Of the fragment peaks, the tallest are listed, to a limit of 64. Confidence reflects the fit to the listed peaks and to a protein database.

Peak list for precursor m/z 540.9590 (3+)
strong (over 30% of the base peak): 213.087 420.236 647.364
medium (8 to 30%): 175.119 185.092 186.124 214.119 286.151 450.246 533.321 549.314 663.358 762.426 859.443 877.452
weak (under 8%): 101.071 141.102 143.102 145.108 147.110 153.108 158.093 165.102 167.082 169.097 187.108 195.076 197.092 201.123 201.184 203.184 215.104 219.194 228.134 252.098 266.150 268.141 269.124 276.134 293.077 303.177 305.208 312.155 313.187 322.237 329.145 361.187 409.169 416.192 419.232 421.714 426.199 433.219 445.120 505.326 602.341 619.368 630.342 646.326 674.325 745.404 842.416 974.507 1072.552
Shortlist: {"(+304.21)-DLNPDVNVFQR": "very high, 99%"}
Molecular formula: C64[13C]7H113N20[15N]O22
Precursor error: -1.4 ppm
Matched intensity: 82%
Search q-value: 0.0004
From protein: V-type proton ATPase 116 kDa subunit a 1 (Atp6v0a1, P25286)
Measured neutral mass: 1619.855 Da
Stretches of unproven order: none
Marked peaks: {"101.071": "immonium Q", "158.093": "y1-NH3", "175.119": "y1", "185.092": "internal PD-CO", "186.124": "internal VN-CO", "187.108": "internal DV-CO", "213.087": "internal PD", "214.119": "internal VN", "215.104": "internal DV", "228.134": "internal LN", "276.134": "internal FQ", "286.151": "y2-NH3", "303.177": "y2", "305.208": "cleaved tag", "312.155": "internal PDV", "313.187": "internal VNV", "329.145": "internal DVN", "361.187": "internal NVF", "420.236": "b1", "426.199": "internal NPDV", "433.219": "y3-NH3", "450.246": "y3", "505.326": "a2", "533.321": "b2", "549.314": "y4", "619.368": "a3", "630.342": "b3-NH3", "646.326": "y5-NH3", "647.364": "b3", "663.358": "y5", "745.404": "y6-NH3", "762.426": "y6", "842.416": "b5-NH3", "859.443": "b5", "877.452": "y7", "974.507": "y8", "1072.552": "b7"}

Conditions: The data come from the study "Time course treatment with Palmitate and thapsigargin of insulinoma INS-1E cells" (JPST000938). The analysed material came from Rattus rattus. Recorded for this sample: material: INS-1E insulinoma cells; strain: INS-1E. Protein digestion was performed with trypsin. Acquired on LTQ Orbitrap Velos with HCD.